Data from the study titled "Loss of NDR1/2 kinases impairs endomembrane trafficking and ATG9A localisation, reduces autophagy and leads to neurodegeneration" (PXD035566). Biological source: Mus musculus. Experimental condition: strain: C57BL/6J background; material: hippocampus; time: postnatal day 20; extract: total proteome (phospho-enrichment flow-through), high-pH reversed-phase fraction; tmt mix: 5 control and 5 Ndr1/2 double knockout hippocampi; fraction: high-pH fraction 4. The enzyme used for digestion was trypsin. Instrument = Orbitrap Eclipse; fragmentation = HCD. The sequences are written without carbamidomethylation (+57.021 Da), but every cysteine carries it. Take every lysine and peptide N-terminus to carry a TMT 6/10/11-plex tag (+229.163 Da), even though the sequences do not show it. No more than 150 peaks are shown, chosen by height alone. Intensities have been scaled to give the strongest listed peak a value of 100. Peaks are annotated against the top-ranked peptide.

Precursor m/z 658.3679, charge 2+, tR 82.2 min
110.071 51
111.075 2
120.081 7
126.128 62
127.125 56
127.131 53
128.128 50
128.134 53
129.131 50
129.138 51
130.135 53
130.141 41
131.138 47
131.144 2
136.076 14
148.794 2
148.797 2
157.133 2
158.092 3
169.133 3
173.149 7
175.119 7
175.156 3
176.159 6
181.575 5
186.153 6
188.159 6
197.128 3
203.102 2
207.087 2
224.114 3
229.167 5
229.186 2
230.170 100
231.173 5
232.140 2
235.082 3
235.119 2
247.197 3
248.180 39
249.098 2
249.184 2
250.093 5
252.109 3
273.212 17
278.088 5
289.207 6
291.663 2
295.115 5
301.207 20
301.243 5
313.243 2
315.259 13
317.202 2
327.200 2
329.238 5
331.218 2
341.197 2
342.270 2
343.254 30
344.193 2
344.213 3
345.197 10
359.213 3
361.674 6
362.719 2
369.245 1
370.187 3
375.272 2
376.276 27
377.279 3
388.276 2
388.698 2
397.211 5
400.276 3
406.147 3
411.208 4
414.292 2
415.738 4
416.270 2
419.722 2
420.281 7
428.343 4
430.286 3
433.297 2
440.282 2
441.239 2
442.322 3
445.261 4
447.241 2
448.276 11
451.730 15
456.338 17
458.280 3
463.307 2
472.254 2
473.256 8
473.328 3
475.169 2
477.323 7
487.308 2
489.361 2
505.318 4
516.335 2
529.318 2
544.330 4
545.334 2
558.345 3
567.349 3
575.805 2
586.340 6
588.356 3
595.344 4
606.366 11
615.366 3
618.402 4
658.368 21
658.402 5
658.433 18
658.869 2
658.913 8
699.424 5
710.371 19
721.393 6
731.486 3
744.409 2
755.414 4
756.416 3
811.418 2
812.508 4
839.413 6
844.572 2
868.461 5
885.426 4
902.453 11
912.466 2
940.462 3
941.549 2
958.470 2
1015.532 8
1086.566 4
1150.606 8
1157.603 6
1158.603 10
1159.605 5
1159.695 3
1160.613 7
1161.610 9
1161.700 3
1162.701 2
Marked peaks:
mz,ion
120.081,imm. F
126.128,reporter
127.125,reporter
127.131,reporter
128.128,reporter
128.134,reporter
129.131,reporter
129.138,reporter
130.135,reporter
130.141,reporter
131.138,reporter
131.144,reporter
230.170,tag ion
231.173,tag ion isotope
273.212,a(1)
301.207,b(1)
376.276,y(1)
377.279,y(1) isotope
420.281,a(2)
448.276,b(2)
477.323,y(2)
567.349,a(3)
588.356,y(3)-H2O
595.344,b(3)
606.366,y(3)
658.368,precursor^2
658.869,precursor^2 isotope
710.371,b(4)
721.393,y(4)
811.418,a(5)
839.413,b(5)
868.461,y(5)
912.466,a(6)
940.462,b(6)
1015.532,y(6)
ID: AFFDETK (very high, 99%)
Mass error: -1.0 ppm
Cleavages seen: 6 of 6
Order not shown by the fragments: none